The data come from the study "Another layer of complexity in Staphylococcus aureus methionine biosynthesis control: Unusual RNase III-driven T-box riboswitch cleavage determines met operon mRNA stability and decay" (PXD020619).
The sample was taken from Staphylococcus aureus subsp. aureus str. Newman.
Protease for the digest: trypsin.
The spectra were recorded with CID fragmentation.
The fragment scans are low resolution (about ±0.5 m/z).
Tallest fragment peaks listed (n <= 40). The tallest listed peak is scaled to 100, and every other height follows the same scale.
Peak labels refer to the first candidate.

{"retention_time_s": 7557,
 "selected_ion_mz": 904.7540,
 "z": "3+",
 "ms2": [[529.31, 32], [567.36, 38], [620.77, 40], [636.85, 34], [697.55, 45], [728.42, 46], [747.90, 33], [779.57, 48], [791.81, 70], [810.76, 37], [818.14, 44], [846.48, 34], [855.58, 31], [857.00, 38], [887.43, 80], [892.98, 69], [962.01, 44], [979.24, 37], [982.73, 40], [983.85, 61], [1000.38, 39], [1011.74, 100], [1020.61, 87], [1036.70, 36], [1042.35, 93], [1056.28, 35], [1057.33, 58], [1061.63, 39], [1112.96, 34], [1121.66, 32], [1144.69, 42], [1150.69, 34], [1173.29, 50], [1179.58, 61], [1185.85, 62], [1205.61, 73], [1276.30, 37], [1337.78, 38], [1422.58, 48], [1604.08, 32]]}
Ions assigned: y18^2 (1020.61); y19^2 +A (1056.28); y20^2 +M (1121.66); b19^2 (1000.38); b22^2 +DDE (1179.58); y9 or b20^2 (1057.33)
First choice: ATIANMAPEYGATC(cam)GFFPVDDESLK(+8) (0.60)